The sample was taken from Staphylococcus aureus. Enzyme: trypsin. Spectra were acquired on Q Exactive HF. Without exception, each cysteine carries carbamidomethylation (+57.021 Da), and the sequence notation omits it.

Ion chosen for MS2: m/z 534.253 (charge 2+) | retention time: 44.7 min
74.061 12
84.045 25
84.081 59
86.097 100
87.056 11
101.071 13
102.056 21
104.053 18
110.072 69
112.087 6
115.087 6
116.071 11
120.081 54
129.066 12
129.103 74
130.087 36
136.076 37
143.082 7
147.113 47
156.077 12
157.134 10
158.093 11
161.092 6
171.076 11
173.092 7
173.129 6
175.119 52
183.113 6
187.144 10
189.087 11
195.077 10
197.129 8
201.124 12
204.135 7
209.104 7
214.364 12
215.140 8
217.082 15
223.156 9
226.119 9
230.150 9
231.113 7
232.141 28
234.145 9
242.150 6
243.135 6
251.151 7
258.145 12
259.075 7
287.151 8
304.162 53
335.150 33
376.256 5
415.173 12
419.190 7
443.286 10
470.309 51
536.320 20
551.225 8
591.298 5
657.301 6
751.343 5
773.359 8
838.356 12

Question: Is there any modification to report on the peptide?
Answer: Yes. What should be reported: oxidation on M4.

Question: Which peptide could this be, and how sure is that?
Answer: TDLM[Oxidation]VEESK, probability 90%

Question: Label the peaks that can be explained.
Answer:
  147.11 y1
  234.15 y2
  591.30 y5
  217.08 b2
  129.10 y1-18
  130.09 y1-17
  287.15 y5-18^2
  74.06 a1
  189.09 a2
  84.05 immonium E-18
  84.08 immonium K-17
  86.10 immonium L/I
  102.06 immonium E
  104.05 immonium M